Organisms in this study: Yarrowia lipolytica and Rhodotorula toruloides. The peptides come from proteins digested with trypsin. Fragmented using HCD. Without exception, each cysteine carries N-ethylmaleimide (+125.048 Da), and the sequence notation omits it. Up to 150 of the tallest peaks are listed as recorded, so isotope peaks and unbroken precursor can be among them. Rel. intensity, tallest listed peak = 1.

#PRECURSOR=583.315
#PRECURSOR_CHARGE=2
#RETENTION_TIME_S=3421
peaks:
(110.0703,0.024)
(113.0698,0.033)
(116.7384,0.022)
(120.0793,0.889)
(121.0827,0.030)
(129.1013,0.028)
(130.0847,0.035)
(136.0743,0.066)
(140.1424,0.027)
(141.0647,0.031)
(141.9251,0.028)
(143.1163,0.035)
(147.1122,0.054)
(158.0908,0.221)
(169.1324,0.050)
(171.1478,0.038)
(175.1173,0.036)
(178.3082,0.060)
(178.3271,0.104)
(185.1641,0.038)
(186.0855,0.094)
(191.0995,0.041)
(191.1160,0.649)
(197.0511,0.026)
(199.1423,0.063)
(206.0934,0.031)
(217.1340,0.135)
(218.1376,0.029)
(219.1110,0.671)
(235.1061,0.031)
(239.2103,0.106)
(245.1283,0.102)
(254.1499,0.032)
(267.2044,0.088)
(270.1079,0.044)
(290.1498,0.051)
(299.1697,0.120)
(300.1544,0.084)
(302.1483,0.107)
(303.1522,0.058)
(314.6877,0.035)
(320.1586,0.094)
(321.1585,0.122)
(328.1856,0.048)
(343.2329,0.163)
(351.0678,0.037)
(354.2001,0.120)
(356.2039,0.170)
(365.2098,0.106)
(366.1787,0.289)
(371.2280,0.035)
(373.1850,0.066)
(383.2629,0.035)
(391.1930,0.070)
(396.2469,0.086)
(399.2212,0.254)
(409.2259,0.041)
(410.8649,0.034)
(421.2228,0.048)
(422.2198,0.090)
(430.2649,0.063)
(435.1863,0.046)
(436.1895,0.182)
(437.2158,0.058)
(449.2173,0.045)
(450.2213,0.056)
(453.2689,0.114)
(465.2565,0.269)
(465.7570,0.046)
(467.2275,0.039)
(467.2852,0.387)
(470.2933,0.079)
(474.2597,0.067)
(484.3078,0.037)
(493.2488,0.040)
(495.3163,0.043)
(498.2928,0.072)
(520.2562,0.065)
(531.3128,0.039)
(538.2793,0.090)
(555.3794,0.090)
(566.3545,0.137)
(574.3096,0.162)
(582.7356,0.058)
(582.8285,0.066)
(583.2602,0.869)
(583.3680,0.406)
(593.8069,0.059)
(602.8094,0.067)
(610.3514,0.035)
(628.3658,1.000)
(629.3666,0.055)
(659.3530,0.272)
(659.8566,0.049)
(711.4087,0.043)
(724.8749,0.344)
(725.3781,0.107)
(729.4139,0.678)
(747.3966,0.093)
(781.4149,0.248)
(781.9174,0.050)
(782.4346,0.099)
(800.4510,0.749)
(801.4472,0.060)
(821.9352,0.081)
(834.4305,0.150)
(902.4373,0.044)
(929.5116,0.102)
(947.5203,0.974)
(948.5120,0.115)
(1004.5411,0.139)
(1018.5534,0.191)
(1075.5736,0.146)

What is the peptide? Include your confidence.
FAFATPTSPVK [secure, 99%]

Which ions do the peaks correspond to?
120.0793 -> immonium F; 121.0827 -> immonium F iso1; 129.1013 -> y1-H2O; 130.0847 -> y1-NH3; 147.1122 -> y1; 191.1160 -> a2; 219.1110 -> b2; 290.1498 -> int(AFA); 300.1544 -> int(TPT); 302.1483 -> int(FAT-H2O); 314.6877 -> y6++; 320.1586 -> int(FAT); 343.2329 -> y3; 356.2039 -> y7-H2O++; 365.2098 -> y7++; 366.1787 -> b3; 430.2649 -> y4; 437.2158 -> b4; 465.2565 -> y9-H2O++; 465.7570 -> y9-H2O++ iso1; 474.2597 -> y9++; 520.2562 -> b5-H2O; 531.3128 -> y5; 574.3096 -> prec-H2O++; 610.3514 -> y6-H2O; 628.3658 -> y6; 629.3666 -> y6 iso1; 711.4087 -> y7-H2O; 729.4139 -> y7; 782.4346 -> y8-H2O; 800.4510 -> y8; 801.4472 -> y8 iso1; 902.4373 -> b9-H2O; 929.5116 -> y9-H2O; 947.5203 -> y9; 1018.5534 -> y10

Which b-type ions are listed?
b2, b3 and b4.